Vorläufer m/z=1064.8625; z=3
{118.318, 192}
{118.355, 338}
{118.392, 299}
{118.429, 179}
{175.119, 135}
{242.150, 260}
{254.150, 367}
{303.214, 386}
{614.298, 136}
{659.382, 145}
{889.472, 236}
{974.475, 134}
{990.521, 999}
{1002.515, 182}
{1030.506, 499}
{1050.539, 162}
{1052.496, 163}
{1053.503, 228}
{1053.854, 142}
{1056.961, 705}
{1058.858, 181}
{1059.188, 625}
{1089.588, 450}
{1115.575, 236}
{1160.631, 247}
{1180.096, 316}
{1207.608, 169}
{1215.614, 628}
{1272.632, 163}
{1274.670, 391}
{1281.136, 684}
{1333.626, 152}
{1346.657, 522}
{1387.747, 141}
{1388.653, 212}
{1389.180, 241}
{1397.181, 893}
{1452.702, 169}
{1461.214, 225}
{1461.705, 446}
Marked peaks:
242.150 LQ internal
254.150 b3-H2O
303.214 y2
614.298 b6-H2O
659.382 y5
889.472 y7
974.475 y25+++
990.521 y8
1052.496 b19++
1058.858 p-H2O+++
1059.188 p-NH3+++
1089.588 y9
1115.575 y19++
1160.631 y10
1180.096 y20++
1215.614 y21++
1272.632 y22-NH3++
1274.670 y11
1281.136 y22++
1346.657 b12
1387.747 y12
1388.653 y24-NH3++
1397.181 y24++
1452.702 y25-NH3++
1461.214 y25++
1461.705 y25++ M+1
Peptide candidates:
#1 GTLQTMMAENIRDNTELNAVTTELQDRK - 99%
Modifications: none
Elemental formula: C130H222N40O49S2
Precursor mass error: +3.3 ppm
Intensity explained: 72%
Bonds covered: 15 of 27
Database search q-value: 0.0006
Precursor neutral mass: 3191.566 Da

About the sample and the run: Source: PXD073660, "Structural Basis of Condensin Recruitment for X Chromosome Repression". The sample analysed here came from Caenorhabditis elegans. Sample conditions: treatment: BS3 cross-linking; dose: 0.5 mM BS3; extract: in-gel trypsin digest of cross-linked bands. Protein digestion was performed with trypsin. Instrument for these spectra: Orbitrap Ascend.